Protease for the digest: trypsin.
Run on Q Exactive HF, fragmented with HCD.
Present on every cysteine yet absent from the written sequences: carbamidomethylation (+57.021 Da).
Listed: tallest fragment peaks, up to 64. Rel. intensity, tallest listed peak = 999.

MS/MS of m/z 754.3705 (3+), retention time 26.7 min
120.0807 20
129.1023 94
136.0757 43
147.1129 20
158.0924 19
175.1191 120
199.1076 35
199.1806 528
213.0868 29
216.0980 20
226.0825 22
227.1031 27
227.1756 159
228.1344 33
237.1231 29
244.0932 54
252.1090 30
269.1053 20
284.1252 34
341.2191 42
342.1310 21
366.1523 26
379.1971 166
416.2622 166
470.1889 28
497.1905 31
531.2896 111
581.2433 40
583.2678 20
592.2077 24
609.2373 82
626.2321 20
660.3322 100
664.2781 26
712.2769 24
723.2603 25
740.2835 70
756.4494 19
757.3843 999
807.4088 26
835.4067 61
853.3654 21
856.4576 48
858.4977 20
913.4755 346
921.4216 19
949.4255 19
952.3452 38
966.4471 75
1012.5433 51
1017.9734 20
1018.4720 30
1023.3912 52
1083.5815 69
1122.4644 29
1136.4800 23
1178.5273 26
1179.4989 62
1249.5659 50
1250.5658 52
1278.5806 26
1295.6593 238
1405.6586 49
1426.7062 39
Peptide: IINENGGHMPDAVGVPEDQLR (prob. 99%)
Monoisotopic mass: 2260.0906 Da
Intensity explained: 82%
Matched peaks:
y1-NH3: 158.0924
y1: 175.1191
int. PE-CO: 199.1076
a2: 199.1806
int. PD: 213.0868
int. NE-CO: 216.0980
int. NE-H2O: 226.0825
int. PE: 227.1031
b2: 227.1756
int. IN: 228.1344
int. NE: 244.0932
int. GGH: 252.1090
int. HM: 269.1053
int. PDA: 284.1252
b3: 341.2191
int. PED: 342.1310
int. NGGH: 366.1523
y6(2+): 379.1971
y3: 416.2622
int. PEDQ: 470.1889
y4: 531.2896
y5: 660.3322
y6: 757.3843
a8: 807.4088
b8: 835.4067
y7: 856.4576
y8: 913.4755
b9-NH3: 949.4255
b9: 966.4471
y9: 1012.5433
y19(2+): 1017.9734
y19(2+) iso1: 1018.4720
y10: 1083.5815
b11: 1178.5273
b12: 1249.5659
b12 iso1: 1250.5658
y12: 1295.6593
b14: 1405.6586
y13: 1426.7062